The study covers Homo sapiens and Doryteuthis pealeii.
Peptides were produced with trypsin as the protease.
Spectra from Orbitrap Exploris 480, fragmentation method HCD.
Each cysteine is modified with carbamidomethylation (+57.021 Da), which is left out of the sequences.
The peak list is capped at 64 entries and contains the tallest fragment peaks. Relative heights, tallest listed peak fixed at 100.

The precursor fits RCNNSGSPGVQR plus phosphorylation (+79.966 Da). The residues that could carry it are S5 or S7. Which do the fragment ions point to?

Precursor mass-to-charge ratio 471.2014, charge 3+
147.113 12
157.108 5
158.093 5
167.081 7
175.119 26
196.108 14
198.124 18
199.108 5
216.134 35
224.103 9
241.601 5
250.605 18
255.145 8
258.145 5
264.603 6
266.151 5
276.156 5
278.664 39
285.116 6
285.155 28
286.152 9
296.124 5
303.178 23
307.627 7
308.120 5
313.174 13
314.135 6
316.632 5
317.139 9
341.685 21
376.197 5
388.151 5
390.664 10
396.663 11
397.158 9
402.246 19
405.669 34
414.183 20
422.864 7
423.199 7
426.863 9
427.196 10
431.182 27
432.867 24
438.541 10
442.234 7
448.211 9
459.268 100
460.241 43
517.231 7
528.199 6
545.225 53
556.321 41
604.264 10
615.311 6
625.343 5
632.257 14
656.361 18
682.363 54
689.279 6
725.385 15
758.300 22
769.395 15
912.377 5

The modified residue is S7: RCNNSGS[+79.9663]PGVQR. A modification at S7 accounts for b5++ at 316.632, b5 at 632.257 and b6 at 689.279, whereas one at S5 does not.

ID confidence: 0.99
Marked peaks:
y1-H2O	157.108
y1-NH3	158.093
y1	175.119
b4-NH3++	264.603
y5++	278.664
int(GVQ)	285.155
y2-NH3	286.152
y2	303.178
b5-H2O++	307.627
b5-NH3++	308.120
y6-H3PO4++	313.174
b5++	316.632
b2	317.139
y7-H3PO4++	341.685
y3	402.246
b3	431.182
parent-H3PO4+++	438.541
y4	459.268
a4	517.231
b4-NH3	528.199
b4	545.225
y5	556.321
a5	604.264
y6-H3PO4	625.343
b5	632.257
y7-H3PO4	682.363
b6	689.279
b7-H3PO4	758.300
y8-H3PO4	769.395
b9-H3PO4	912.377